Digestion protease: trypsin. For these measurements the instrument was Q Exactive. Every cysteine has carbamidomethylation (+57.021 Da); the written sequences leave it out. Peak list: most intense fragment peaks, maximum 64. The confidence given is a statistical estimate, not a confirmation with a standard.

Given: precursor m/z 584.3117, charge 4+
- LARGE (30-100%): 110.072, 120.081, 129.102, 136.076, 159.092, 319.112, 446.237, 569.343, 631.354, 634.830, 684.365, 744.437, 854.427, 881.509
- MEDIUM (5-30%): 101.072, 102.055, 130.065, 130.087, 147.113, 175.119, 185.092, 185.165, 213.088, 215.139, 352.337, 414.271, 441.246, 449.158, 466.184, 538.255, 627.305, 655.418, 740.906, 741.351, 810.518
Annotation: {"175.119": "y1", "446.237": "y4", "631.354": "y6", "744.437": "y7", "881.509": "y8", "441.246": "y8^2", "634.830": "y11^2", "684.365": "y12^2", "740.906": "y13^2", "213.088": "b2", "627.305": "b6", "741.351": "b7", "854.427": "b8", "538.255": "b5-H2O", "185.092": "a2", "215.139": "TL internal", "102.055": "imm E", "110.072": "imm H"}
Possible peptides:
1) DPETLANLIVCNLHLGKPSSR | 99%
Formula: C100H168N30O32S
Error: +0.7 ppm
Intensity explained: 53%
Backbone bonds with an ion: 11 of 20
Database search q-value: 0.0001
Observed mass: 2333.218 Da